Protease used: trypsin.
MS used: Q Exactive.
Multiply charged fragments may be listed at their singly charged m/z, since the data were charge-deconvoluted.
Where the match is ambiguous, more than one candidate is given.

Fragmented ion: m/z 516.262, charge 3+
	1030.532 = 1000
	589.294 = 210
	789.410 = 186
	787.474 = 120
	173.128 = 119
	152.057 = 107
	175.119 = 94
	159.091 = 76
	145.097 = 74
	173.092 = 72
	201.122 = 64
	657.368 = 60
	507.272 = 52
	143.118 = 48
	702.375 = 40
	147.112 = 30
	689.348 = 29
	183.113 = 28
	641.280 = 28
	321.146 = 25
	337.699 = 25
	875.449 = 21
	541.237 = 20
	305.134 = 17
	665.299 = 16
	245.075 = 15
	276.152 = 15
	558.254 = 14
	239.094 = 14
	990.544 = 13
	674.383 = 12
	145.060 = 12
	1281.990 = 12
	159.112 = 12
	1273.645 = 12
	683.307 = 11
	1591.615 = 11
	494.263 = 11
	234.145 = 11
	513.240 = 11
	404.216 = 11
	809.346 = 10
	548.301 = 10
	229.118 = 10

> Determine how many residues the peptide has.
16 residues long.

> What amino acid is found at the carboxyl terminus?
K = lysine.

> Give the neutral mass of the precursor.
A neutral mass of 1545.764 Da follows from (m/z − 1.00728) × 3.

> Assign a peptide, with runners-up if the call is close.
TAGDNVTVSIGQGAEK
Match probability: 99%
Alternatives: none

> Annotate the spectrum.
147.112 [y1], 276.152 [y2], 404.216 [y4], 589.294 [y6], 702.375 [y7], 789.410 [y8], 173.092 [b2], 558.254 [b6], 641.280 [b7-H2O], 145.097 [a2]

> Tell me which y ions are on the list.
y1, y2, y4, y6, y7 and y8.

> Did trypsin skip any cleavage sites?
No site was missed.

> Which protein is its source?
Myosin-2 (myo-2, P12845), residues 50 to 65.

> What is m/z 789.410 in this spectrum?
The annotation at m/z 789.410 is y8, which stands for the last 8 residues (SIGQGAEK), charge 1+.